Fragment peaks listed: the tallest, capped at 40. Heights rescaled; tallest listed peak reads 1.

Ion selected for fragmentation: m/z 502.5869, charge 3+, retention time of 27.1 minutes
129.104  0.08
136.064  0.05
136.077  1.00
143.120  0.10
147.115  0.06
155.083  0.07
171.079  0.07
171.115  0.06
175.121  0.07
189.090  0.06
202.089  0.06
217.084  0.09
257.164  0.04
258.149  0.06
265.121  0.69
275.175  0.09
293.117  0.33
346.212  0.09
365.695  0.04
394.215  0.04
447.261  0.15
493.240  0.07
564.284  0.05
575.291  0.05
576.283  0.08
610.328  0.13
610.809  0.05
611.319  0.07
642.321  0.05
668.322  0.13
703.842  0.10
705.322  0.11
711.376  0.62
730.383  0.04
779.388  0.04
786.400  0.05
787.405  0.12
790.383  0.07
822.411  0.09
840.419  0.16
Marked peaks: y1 at 175.121, y5 at 642.321, y6 at 779.388, y9(2+) at 575.291, y10(2+) at 610.809, y11(2+) at 668.322, y12(2+) at 703.842, b2 at 171.115, a2 at 143.120, a3 at 258.149
Sequence: VADALQEHHMQAR [90%]
PTMs: none; Chemical formula: C62H100N22O20S; Calculated monoisotopic mass: 1504.7205 Da; Precursor error: +12.2 ppm; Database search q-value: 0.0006; Organism: Leuconostoc gasicomitatum; Order not shown by the fragments: L5-E7, H9-A12
Probable co-eluting peptide: YETYTAQK/2 at m/z 502.25, with y1 at 147.115, y2 at 275.175, b2 at 293.117, y3 at 346.212, y4 at 447.261, y5 at 610.328, y6 at 711.376, y7 at 840.419

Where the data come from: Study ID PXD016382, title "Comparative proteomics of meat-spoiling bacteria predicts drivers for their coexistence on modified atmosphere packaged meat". Conditions of this sample: material: bacterial cells; medium: meat simulation medium; time: exponential growth phase. The protease used was trypsin. The fragmentation method was HCD, and the measurements were made on Q Exactive HF-X.